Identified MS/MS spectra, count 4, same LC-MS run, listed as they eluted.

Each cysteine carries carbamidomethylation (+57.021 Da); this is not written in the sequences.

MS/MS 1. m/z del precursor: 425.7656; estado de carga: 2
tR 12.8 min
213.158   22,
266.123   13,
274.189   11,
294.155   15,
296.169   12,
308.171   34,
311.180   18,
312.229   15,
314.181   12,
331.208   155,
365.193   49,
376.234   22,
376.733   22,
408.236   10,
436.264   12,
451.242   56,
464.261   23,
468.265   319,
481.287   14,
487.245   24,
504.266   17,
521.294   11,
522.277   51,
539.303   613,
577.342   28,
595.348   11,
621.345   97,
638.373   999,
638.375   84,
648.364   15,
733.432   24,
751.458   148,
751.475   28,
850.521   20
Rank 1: VIVAHGVR
Probability correct: 0.99
Measured neutral mass: 849.517 Da | Order not fixed by the main ion series: V7-R8
Peaks accounted for: b2 = 213.158; internal AHG = 266.123; y2 = 274.189; internal HGV = 294.155; internal VAH = 308.171; y6-NH3++ = 311.180; b3 = 312.229; y3-NH3 = 314.181; y3 = 331.208; internal VAHG = 365.193; y7++ = 376.234; y4-NH3 = 451.242; y4 = 468.265; y5-NH3 = 522.277; y5 = 539.303; b6 = 577.342; y6-NH3 = 621.345; y6 = 638.373; y7 = 751.458; precursor = 850.521

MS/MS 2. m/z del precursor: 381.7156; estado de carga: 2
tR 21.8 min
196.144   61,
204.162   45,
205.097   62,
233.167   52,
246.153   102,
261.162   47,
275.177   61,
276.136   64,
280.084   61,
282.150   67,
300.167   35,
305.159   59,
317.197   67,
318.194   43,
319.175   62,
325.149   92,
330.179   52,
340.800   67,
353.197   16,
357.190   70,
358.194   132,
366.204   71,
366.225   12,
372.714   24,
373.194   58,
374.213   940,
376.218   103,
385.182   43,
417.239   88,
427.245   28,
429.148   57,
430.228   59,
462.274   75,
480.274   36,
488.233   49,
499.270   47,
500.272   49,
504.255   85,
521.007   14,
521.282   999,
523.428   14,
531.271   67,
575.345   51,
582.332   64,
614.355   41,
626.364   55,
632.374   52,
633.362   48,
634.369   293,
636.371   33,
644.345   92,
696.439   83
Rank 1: QLFGAAR
Probability correct: 0.99
Measured neutral mass: 761.417 Da | Order not fixed by the main ion series: A6-R7
Peaks accounted for: internal FG = 205.097; y2 = 246.153; y3-NH3 = 300.167; y3 = 317.197; y4-NH3 = 357.190; precursor-H2O++ = 372.714; y4 = 374.213; b5-H2O = 499.270; y5-NH3 = 504.255; y5 = 521.282; y6 = 634.369

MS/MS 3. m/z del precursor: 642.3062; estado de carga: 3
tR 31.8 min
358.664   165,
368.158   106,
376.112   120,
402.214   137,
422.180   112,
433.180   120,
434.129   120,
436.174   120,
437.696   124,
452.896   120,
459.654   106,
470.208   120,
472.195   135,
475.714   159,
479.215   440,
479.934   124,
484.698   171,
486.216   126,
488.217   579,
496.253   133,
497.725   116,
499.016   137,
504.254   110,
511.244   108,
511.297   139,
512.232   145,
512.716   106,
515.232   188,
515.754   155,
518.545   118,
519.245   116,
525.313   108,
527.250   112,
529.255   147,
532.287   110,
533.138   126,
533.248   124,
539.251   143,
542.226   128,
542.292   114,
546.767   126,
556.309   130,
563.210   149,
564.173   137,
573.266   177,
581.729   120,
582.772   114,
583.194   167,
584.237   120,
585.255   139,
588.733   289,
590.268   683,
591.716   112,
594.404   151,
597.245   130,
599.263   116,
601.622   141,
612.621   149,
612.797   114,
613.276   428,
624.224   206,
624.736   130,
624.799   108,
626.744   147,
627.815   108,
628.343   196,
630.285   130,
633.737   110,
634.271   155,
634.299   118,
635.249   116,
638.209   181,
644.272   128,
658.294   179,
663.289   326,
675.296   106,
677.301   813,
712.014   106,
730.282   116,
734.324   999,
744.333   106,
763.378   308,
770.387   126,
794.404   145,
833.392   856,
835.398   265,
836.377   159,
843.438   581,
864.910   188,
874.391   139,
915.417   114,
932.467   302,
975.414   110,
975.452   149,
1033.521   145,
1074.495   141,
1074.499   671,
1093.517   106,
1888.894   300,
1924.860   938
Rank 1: QQGAFMTQTVVGSPASCR
Probability correct: 0.90
Measured neutral mass: 1923.897 Da | Order not fixed by the main ion series: Q1-M6, T7-T9, P14-A15, S16-R18
Peaks accounted for: y7-H2O++ = 358.664; b4-NH3 = 368.158; y3 = 422.180; y5 = 590.268; b6 = 663.289; y6 = 677.301; y7 = 734.324; y8 = 833.392; b8-H2O = 874.391; y9 = 932.467; b10-H2O = 1074.499

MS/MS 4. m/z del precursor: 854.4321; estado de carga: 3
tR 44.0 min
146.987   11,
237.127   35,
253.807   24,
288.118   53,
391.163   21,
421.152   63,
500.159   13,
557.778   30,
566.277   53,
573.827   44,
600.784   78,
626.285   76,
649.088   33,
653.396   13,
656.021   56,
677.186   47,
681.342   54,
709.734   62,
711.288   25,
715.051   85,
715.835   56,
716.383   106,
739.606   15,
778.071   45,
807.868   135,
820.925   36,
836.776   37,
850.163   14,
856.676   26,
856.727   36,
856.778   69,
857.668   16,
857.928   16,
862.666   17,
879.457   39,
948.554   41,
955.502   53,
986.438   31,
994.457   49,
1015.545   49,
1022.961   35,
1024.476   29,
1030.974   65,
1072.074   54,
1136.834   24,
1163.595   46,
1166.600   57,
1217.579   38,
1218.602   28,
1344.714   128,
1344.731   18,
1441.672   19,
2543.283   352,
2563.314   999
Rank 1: ETGMPHGVIAHSPDGQFDLAALVAK
Probability correct: 0.90
Measured neutral mass: 2560.274 Da | Order not fixed by the main ion series: E1-G3, P5-H11, P13-Q16, F17-A20, A21-K25
Peaks accounted for: b3 = 288.118; y14++ = 716.383; b16++ = 807.868; b19-H2O++ = 986.438; b20++ = 1030.974; y21++ = 1072.074; b12 = 1217.579; y13 = 1344.714

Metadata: The sample analysed here came from Caulobacter vibrioides NA1000. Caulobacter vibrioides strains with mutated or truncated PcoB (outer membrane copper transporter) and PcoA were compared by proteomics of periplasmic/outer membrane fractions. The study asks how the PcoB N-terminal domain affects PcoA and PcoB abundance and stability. Digestion protease: trypsin. Instrument: timsTOF Pro.